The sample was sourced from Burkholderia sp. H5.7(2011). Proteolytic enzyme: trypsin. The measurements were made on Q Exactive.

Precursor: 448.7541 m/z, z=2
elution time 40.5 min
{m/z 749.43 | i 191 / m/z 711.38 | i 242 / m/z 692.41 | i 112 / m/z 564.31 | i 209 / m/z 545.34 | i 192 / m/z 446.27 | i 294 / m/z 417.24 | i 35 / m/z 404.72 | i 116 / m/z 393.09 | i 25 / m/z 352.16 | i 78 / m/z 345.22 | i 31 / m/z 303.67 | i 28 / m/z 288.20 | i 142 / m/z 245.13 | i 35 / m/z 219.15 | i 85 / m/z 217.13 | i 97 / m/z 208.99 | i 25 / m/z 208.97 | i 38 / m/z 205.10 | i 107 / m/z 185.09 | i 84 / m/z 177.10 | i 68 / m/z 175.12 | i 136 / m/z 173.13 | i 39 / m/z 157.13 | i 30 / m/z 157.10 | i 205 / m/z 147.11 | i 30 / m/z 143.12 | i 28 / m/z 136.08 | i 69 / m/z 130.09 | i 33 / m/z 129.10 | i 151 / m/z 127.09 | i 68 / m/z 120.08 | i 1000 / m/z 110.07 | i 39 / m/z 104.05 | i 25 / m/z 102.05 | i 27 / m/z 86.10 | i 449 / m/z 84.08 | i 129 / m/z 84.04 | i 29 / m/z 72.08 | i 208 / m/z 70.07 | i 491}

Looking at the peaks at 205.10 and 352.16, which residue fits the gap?
For a gap of 147.06, the match is phenylalanine (F), with residue mass 147.07.

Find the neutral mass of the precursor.
895.494 Da, calculated as (m/z − 1.00728) × 2.

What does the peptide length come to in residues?
It has 8 residues.

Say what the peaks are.
- y1 +R, 175.12
- y3 +IG, 345.22
- y4 +T, 446.27
- y5 +V, 545.34
- y6 +F, 692.41
- y7 +G, 749.43
- b2 +FG, 205.10
- b3 +F, 352.16
- a2, 177.10
- imm V, 72.08
- imm L/I, 86.10
- imm F, 120.08

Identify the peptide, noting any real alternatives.
FGFVTIGR, 99%

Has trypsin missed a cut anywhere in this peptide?
No, none.

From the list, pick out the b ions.
b2 and b3.

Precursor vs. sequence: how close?
Referenced to the computed m/z of 448.7531, the error is +2.3 ppm.

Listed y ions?
y1, y3, y4, y5, y6 and y7.